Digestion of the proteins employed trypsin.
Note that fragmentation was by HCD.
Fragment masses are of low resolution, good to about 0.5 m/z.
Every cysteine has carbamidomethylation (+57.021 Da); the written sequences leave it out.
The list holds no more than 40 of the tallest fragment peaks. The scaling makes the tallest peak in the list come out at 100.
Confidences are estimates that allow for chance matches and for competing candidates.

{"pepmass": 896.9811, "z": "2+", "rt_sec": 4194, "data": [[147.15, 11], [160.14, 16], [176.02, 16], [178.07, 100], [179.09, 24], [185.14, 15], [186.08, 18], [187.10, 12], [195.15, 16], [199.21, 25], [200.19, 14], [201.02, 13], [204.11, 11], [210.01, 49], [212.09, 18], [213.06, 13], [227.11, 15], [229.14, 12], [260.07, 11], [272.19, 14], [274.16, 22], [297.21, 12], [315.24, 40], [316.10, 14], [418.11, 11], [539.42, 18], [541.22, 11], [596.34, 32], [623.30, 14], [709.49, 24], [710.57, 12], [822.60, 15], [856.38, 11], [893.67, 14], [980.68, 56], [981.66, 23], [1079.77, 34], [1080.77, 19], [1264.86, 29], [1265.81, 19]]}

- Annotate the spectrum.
  980.68  y10
1079.77  y11
596.34  y6
1264.86  y13
709.49  y7
981.66  y10 M+1
1080.77  y11 M+1
1265.81  y13 M+1
539.42  y5
822.60  y8
272.19  y2
893.67  y9
710.57  y7 M+1
229.14  b2

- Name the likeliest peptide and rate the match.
  IDDGQGQVSAILGPGLPR
P(correct): 0.99
Also possible: none in contention

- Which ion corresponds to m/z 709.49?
  The ion y7 accounts for m/z 709.49: the last 7 residues (LGPGLPR), charge 1+.

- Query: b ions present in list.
  b2.

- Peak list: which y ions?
  y2, y5, y6, y7, y8, y9, y10, y11 and y13.

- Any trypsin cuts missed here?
  Missed cleavages: none.